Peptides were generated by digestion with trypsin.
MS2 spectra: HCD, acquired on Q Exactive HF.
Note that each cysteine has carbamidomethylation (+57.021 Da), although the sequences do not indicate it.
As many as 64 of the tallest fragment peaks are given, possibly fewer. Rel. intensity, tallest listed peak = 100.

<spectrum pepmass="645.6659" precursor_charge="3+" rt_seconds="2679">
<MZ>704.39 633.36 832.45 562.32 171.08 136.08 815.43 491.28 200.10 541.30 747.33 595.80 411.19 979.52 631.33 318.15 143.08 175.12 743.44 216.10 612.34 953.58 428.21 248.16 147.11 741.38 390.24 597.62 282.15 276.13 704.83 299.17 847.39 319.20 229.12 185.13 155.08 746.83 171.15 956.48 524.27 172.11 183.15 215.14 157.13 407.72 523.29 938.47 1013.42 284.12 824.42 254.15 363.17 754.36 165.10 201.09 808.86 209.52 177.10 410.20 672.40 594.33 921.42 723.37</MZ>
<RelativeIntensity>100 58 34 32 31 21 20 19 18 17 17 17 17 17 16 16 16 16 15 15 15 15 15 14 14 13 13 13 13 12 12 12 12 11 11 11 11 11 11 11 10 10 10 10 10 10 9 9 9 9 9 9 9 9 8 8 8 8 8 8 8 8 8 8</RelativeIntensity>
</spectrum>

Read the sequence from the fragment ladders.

With a charge of 3+, the precursor at m/z 645.6659 amounts to 1933.976 Da as a neutral molecule.

y series | from C-terminus | start H2O + H+ (19.018):
y1 147.11: +128.09 = K
y2 248.16: +101.05 = T
y3 319.20: +71.04 = A
y4 390.24: +71.04 = A
y5 491.28: +101.04 = T
y6 562.32: +71.04 = A
y7 633.36: +71.04 = A
y8 704.39: +71.03 = A
y9 832.45: +128.06 = Q
y10 979.52: +147.07 = F
Gap from the last y ion to MH+: 955.46 = an unresolved gap

b ladder (N-terminus first), start = proton (1.007):
b2 200.10: +199.09 = a gap, perhaps A + Q
b3 299.17: +99.07 = V
b4 428.21: +129.04 = E
b5 541.30: +113.09 = L/I
b6 612.34: +71.04 = A
b7 741.38: +129.04 = E
b9 956.48: +215.10 = a gap, perhaps N + T, or Q + S

Combined: (199.09 Da)VELAE(215.10 Da)FQAAATAATK. These steps give only the mass of each gap. Any L could be I.

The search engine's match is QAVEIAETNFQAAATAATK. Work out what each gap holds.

199.09 Da is QA, whose residues add up to 199.096.
215.10 Da is TN, whose residues add up to 215.091.
Total: 1933.975 Da calculated, 1933.976 Da from the precursor.

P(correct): 99%
Fragment ions:
ion	m/z
y1	147.11
y2	248.16
y3	319.20
y4	390.24
y5	491.28
y6	562.32
y7	633.36
y8	704.39
y9	832.45
y10	979.52
b2	200.10
b3	299.17
b4	428.21
b5	541.30
b6	612.34
b7	741.38
b9	956.48
y9-NH3	815.43
y9-H2O 2+	407.72
b3-NH3	282.15
b4-H2O	410.20
b4-NH3	411.19
b5-H2O	523.29
b5-NH3	524.27
b6-H2O	594.33
b7-H2O	723.37
b8-H2O	824.42
b9-H2O	938.47
a2	172.11
int(AA)	143.08
int(IA-CO)	157.13
int(IA)	185.13
int(AE)	201.09
int(TN)	216.10
int(VE)	229.12
int(FQ)	276.13
int(TNF)	363.17